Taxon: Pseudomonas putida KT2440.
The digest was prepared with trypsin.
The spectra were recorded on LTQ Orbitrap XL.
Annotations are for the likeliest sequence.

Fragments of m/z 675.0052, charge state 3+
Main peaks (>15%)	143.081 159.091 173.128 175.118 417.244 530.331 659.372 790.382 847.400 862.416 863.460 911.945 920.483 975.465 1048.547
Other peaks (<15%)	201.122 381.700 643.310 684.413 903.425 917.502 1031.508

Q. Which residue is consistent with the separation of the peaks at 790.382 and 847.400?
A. The two peaks differ by 57.018; this matches glycine (G), residue mass 57.021.

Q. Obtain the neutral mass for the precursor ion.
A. M = (m/z − 1.00728) × 3 = 2021.994 Da.

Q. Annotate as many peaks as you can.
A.
m/z 175.12: y1 +R
m/z 417.24: y3 +IE
m/z 530.33: y4 +I
m/z 659.37: y5 +E
m/z 863.46: y7 +GF
m/z 920.48: y8 +G
m/z 1048.55: y9 +Q
m/z 911.95: y16(2+)
m/z 201.12: b2 +SL
m/z 643.31: b6
m/z 790.38: b7 +F
m/z 847.40: b8 +G
m/z 975.47: b9 +Q
m/z 1031.51: y9-17
m/z 903.43: y16-17(2+)
m/z 173.13: a2

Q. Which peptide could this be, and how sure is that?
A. SLGRDNFGQQGGFEIIER, firm

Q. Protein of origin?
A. Peptidase, TldD/PmbA family (PP_4949, Q88D78), residues 190 to 207.

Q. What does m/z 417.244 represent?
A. The signal at m/z 417.244 corresponds to y3, namely the last 3 residues (IER), charge 1+.